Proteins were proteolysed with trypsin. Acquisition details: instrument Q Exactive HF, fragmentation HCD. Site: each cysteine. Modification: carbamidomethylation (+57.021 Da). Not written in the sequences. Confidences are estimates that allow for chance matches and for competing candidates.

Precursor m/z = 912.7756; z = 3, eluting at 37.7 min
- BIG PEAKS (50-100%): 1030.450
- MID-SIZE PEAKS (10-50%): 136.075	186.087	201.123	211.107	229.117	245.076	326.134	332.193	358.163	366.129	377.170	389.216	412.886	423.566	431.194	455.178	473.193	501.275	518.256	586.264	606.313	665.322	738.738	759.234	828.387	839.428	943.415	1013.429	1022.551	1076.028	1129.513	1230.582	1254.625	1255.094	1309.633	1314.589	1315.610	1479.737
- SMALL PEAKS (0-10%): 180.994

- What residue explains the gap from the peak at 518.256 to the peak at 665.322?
  The distance between the peaks is 147.066, which fits the residue mass of phenylalanine (F), 147.068.

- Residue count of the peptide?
  Length: 25 residues.

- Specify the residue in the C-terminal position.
  Lysine, K.

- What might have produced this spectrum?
  EVDELPRPTGTNLGQVSDYFEGGQK (99%)

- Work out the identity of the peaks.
    1030.450 y9
  389.216 y4
  1076.028 y20^2+
  1129.513 y10
  201.123 a2
  1309.633 b12
  245.076 int DE
  1314.589 y12
  943.415 y8
  455.178 b4-18
  1479.737 b14
  186.087 int GQ
  828.387 y7
  518.256 y5
  473.193 b4
  326.134 b3-18
  211.107 b2-18
  229.117 b2
  839.428 b7
  1013.429 y9-17
  136.075 imm Y
  332.193 y3
  665.322 y6
  366.129 int SDY
  586.264 b5

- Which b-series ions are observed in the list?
  b2, b4, b5, b7, b12 and b14.

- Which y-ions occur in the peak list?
  y3, y4, y5, y6, y7, y8, y9, y10, y12 and y20.

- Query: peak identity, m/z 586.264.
  What appears at m/z 586.264 is b5, namely the first 5 residues (EVDEL), charge 1+.

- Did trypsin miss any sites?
  Missed sites: 0.